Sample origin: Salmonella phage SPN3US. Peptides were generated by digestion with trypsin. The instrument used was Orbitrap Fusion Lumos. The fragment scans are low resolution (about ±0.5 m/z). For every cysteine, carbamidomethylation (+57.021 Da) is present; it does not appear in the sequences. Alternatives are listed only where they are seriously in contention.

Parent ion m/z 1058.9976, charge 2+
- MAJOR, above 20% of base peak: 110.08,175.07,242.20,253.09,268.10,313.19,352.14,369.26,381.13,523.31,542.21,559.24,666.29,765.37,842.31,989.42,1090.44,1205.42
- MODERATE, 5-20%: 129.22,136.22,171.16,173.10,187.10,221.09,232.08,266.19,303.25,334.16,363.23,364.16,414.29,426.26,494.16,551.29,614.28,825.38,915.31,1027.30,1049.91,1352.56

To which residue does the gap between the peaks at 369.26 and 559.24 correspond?
A difference of 189.98 is observed; it matches tryptophan (W) with oxidation to kynurenine, residue mass 190.07.

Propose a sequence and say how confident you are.
ATLQHDVFDTFPADW(kyn)HGR - very likely, 90%

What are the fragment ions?
175.07 y_1, 232.08 y_2, 369.26 y_3, 559.24 y_4, 842.31 y_7, 989.42 y_8, 1090.44 y_9, 1205.42 y_10, 1352.56 y_11, 173.10 b_2, 414.29 b_4, 551.29 b_5, 666.29 b_6, 765.37 b_7, 1027.30 b_9, 352.14 y_3-NH3, 542.21 y_4-NH3, 825.38 y_7-NH3, 268.10 b_3-H2O, 523.31 a_5, 1049.91 precursor-H2O^2, 110.08 imm. H

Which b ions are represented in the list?
b2, b4, b5, b6, b7 and b9.

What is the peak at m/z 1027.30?
m/z 1027.30: b_9, the first 9 residues (ATLQHDVFD), charge 1+.

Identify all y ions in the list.
y1, y2, y3, y4, y7, y8, y9, y10 and y11.